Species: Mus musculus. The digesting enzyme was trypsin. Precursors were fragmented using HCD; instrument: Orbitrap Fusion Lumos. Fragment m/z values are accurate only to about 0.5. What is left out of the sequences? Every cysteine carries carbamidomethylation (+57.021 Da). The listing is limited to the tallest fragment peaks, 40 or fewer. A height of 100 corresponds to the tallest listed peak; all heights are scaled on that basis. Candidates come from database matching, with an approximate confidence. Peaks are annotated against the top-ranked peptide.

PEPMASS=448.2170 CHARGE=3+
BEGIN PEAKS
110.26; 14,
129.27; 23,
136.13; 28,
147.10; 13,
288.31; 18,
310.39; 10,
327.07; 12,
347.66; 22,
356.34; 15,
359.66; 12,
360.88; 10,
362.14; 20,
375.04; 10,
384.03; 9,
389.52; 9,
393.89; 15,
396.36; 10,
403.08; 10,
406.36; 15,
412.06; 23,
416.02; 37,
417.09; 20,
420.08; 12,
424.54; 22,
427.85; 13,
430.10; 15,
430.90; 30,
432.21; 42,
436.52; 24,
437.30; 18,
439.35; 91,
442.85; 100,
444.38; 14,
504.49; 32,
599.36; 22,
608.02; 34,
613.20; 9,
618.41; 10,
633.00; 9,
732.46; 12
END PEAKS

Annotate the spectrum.
288.31 = y2 +IR, 504.49 = y4 +SE, 608.02 = y10(2+), 356.34 = b6(2+), 110.26 = H immonium

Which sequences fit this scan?
KSEHNDQSEIR (confidence 99%)

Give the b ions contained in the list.
b6.

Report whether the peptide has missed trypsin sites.
missed=1; after K1.